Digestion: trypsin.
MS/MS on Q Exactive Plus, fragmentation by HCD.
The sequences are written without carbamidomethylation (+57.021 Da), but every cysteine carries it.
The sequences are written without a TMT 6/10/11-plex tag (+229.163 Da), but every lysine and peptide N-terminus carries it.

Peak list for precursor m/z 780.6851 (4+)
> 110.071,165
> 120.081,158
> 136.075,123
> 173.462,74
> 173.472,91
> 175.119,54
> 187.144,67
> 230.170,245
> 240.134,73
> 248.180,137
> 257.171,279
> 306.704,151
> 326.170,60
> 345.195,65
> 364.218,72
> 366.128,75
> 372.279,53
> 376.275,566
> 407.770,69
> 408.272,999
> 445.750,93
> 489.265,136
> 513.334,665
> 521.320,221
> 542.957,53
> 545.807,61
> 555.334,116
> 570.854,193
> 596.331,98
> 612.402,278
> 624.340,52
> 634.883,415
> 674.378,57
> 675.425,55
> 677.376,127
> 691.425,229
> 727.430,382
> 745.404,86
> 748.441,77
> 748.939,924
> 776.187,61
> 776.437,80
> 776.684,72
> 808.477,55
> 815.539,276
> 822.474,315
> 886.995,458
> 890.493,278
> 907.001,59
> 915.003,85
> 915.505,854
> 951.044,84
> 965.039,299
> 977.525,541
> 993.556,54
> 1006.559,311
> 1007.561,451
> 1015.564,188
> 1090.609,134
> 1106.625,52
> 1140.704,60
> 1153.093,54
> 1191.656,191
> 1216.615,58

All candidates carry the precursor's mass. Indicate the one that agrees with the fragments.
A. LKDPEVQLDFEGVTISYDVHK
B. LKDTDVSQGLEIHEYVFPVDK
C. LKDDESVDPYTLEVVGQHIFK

Option A, LKDPEVQLDFEGVTISYDVHK. Ion types: b and y; matched: 30 for A, 5 for B and 5 for C.

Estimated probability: 99%
Fragment annotation: imm. H = 110.071, imm. F = 120.081, imm. Y = 136.075, cleaved tag = 230.170, y2++ = 257.171, y3++ = 306.704, PEV internal = 326.170, y4++ = 364.218, SYD internal = 366.128, y1 = 376.275, b3++ = 408.272, y5++ = 445.750, y6++ = 489.265, y2 = 513.334, b5++ = 521.320, y7++ = 545.807, b6++ = 570.854, y8++ = 596.331, y3 = 612.402, b7++ = 634.883, y10++ = 674.378, b8++ = 691.425, y4 = 727.430, b9++ = 748.939, p-H2O++++ = 776.187, p-H2O++++ isotope = 776.437, p-H2O++++ 2nd isotope = 776.684, b3 = 815.539, b10++ = 822.474, b11++ = 886.995, y5 = 890.493, b12++ = 915.505, b13++ = 965.039, y6 = 977.525, b14-H2O++ = 1006.559, b14++ = 1015.564, y7 = 1090.609, b16-H2O++ = 1106.625, b6 = 1140.704, y18++ = 1153.093, y8 = 1191.656